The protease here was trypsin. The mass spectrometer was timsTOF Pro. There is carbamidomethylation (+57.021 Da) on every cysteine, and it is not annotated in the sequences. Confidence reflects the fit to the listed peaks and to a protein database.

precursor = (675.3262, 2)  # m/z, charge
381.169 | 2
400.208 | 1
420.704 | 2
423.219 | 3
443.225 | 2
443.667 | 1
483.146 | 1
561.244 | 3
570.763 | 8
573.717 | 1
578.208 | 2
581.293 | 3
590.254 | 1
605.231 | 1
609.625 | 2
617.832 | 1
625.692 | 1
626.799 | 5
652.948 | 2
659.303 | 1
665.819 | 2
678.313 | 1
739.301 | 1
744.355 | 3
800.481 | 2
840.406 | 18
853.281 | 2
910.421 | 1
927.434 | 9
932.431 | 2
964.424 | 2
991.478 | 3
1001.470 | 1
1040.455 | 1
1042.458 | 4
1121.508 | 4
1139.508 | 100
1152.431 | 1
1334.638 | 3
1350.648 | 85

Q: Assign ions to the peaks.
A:
840.406 y8+
420.704 y8++
927.434 y9+
1042.458 y10+
1139.508 y11+
626.799 y12++
423.219 b4+
1121.508 y11-H2O+

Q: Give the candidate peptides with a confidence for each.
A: PLPDSPGPETPDK (prob. 99%)

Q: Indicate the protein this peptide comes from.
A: WW domain-containing protein (PDIGIT_LOCUS14645, A0A9W4XS04), residues 167 to 179.

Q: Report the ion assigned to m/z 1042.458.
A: It is y10+ at m/z 1042.458: the last 10 residues (DSPGPETPDK), charge 1+.

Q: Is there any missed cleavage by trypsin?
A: No missed sites.

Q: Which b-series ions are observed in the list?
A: b4.